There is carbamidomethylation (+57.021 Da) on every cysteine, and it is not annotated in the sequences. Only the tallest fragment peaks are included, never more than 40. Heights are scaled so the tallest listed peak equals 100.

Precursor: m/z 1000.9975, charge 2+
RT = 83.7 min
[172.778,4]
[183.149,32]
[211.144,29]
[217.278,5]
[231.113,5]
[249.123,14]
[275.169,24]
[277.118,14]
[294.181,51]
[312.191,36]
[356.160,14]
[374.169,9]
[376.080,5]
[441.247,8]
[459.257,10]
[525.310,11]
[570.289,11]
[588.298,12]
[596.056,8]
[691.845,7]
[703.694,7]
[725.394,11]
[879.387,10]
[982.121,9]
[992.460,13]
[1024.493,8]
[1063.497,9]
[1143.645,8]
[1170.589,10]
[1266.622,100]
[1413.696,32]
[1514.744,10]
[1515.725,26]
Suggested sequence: EFPLTFPSGYHAEHLAGK [0.90]
Mods: none; Formula: C94H133N23O26; Calculated mass: 1999.9792 Da; Explained intensity: 75%; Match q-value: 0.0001; Protein match: Trigger factor (tig, Q9ZL49); Location: 216-233; Taxon: Helicobacter pylori; Neutral mass: 1999.980 Da
Interpreted peaks: int PL-28 (183.149); int PL (211.144); a2 (249.123); y3 (275.169); b2 (277.118); int PLT-18 (294.181); int PLT (312.191); b3-18 (356.160); b3 (374.169); int FPLT (459.257); y5 (525.310); b5-18 (570.289); b5 (588.298); y7 (725.394); y12 (1266.622); y13 (1413.696); y14 (1514.744)

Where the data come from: Sample details: organism: Helicobacter pylori. Proteins were digested with trypsin.